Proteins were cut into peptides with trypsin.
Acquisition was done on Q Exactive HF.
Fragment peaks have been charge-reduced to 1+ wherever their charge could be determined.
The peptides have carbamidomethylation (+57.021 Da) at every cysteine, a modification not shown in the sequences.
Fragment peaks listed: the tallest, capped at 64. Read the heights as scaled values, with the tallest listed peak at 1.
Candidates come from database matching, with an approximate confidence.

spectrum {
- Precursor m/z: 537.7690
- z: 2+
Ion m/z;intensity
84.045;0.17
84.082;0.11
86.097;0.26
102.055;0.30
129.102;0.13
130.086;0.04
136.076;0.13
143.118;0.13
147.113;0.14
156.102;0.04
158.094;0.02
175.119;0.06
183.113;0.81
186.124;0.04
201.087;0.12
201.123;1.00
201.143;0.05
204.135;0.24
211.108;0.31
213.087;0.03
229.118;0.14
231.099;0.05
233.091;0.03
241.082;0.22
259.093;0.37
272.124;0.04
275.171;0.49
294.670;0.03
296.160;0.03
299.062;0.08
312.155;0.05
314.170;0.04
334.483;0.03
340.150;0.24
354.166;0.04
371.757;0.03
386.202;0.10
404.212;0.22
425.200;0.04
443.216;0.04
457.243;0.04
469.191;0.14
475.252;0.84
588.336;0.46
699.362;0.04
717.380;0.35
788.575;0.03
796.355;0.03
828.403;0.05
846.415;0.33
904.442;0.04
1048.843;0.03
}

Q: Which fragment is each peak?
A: 147.113 y1; 204.135 y2; 275.171 y3; 404.212 y4; 475.252 y5; 588.336 y6; 294.670 y6^2+; 717.380 y7; 846.415 y8; 229.118 b2; 129.102 y1-H2O; 130.086 y1-NH3; 186.124 y2-H2O; 386.202 y4-H2O; 457.243 y5-H2O; 699.362 y7-H2O; 828.403 y8-H2O; 211.108 b2-H2O; 340.150 b3-H2O; 469.191 b4-H2O; 102.055 a1; 201.123 a2; 201.087 int AE; 231.099 int EE-CO; 241.082 int EE-H2O; 259.093 int EE; 272.124 int AEA; 296.160 int EIA-H2O; 314.170 int EIA; 443.216 int EEIA; 84.045 E-H2O immonium; 84.082 K-NH3 immonium; 86.097 L/I immonium

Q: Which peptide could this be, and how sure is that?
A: EVEEIAEAGK
Certainty: firm

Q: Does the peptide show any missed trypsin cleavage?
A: None were missed.

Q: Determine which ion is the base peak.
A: It is a2 at m/z 201.123: the first 2 residues (EV), charge 1+, minus CO.

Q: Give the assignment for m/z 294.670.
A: m/z 294.670 is y6^2+: the last 6 residues (IAEAGK), charge 2+.